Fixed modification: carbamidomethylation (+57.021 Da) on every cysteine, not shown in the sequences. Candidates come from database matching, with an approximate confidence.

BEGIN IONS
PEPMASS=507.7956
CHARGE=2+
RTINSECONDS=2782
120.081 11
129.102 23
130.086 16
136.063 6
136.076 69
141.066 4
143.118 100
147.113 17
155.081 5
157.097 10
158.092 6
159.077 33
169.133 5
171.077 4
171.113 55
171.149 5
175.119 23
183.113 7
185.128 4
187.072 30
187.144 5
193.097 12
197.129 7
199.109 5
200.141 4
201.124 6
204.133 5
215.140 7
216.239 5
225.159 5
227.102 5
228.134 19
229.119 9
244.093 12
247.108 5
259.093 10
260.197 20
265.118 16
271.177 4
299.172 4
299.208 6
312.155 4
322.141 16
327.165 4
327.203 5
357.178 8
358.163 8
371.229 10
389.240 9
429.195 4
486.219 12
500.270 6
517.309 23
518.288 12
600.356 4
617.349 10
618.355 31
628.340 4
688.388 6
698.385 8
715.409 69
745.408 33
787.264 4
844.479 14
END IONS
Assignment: AVVGAVEELK
How sure: firm, 99%
Other candidates: none
Elemental formula: C45H79N11O15; Mass error: +0.9 ppm; Matched intensity: 41%; Backbone bonds with an ion: 7 of 9; Taxon: Proteus mirabilis; Residues whose order the peaks leave open: A1-V2, V6-E7
Fragment assignments:
y(1): 147.11
y(2): 260.20
y(3): 389.24
y(5): 617.35
y(6): 688.39
y(7): 745.41
y(8): 844.48
b(2): 171.11
b(4): 327.20
y(1)-H2O: 129.10
y(1)-NH3: 130.09
y(3)-H2O: 371.23
y(4)-H2O: 500.27
a(2): 143.12
a(4): 299.21
int. VGA: 228.13
int. GAVE: 357.18
int. VEE: 358.16
int. AVEE: 429.20

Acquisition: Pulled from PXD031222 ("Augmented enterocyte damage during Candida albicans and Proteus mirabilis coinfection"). The study's record names Candida albicans and Proteus mirabilis HI4320. Sample details: strain: HI4320; medium: KBM cell culture medium; treatment: none (unconditioned medium); time: 5 h. Proteolytic enzyme: trypsin. Tandem mass spectra were obtained on Q Exactive HF.